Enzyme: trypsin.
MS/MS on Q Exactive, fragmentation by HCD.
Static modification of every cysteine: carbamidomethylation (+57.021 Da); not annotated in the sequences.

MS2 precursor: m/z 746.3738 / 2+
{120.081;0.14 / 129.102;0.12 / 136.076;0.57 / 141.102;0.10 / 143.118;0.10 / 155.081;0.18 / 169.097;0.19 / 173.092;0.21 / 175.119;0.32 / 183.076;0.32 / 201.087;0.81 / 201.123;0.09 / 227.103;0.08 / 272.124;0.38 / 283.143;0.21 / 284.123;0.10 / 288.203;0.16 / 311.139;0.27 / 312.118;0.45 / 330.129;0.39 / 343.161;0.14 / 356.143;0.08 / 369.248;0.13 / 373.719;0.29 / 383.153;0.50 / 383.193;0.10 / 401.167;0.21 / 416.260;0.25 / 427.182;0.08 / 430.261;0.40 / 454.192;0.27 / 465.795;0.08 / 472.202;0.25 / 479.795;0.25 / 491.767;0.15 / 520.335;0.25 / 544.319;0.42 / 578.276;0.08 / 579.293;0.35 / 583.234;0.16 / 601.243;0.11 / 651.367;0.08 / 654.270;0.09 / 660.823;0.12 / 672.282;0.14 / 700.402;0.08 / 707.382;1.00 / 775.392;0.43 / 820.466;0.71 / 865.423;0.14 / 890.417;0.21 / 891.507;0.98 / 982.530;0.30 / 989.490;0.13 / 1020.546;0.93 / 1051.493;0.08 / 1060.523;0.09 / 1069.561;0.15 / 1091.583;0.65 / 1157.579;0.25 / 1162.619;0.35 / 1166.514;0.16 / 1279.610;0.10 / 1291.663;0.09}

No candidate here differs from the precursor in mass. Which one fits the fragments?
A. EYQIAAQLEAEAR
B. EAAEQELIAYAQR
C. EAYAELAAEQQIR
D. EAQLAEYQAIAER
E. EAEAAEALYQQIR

(E)
Ion types: b and y; matched: 1 for A, 6 for B, 6 for C, 3 for D and 17 for E.

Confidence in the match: secure
Assignments: 175.119 -> y1 +R; 288.203 -> y2 +I; 416.260 -> y3 +Q; 544.319 -> y4 +Q; 707.382 -> y5 +Y; 820.466 -> y6 +L; 891.507 -> y7 +A; 1020.546 -> y8 +E; 1091.583 -> y9 +A; 1162.619 -> y10 +A; 1291.663 -> y11 +E; 201.087 -> b2 +EA; 330.129 -> b3 +E; 401.167 -> b4 +A; 472.202 -> b5 +A; 601.243 -> b6 +E; 672.282 -> b7 +A; 183.076 -> b2-H2O; 312.118 -> b3-H2O; 383.153 -> b4-H2O; 454.192 -> b5-H2O; 583.234 -> b6-H2O; 654.270 -> b7-H2O; 173.092 -> a2; 272.124 -> int. AEA; 343.161 -> int. AEAA; 136.076 -> imm Y